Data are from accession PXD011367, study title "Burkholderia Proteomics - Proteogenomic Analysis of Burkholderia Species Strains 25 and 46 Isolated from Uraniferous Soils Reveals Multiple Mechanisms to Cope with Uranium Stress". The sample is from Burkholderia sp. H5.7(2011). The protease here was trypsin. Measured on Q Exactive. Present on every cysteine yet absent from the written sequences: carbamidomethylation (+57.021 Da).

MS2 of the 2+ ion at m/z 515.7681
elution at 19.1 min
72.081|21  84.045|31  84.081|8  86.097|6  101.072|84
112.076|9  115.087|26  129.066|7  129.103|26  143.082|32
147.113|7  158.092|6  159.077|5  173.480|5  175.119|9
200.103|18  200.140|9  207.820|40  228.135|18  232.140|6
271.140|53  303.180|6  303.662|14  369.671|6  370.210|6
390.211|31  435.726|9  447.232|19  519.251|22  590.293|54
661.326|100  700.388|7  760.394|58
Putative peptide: AAQVAAESAGR
Conf.: 0.99
PTMs: none | Elemental formula: C41H71N15O16 | Monoisotopic mass: 1029.5203 Da | Error: +1.3 ppm | Matched intensity: 81% | Observed mass: 1029.522 Da
Peak identities:
175.12  y1
232.14  y2
303.18  y3
390.21  y4
519.25  y5
590.29  y6
661.33  y7
760.39  y8
143.08  b2
271.14  b3
370.21  b4
158.09  y1-NH3
435.73  y9-H2O++
115.09  a2
129.07  int(AG)
159.08  int(SA)
200.10  int(AQ)
200.14  int(QV-CO)
228.14  int(QV)
72.08  imm(V)
84.05  imm(E-H2O)
101.07  imm(Q)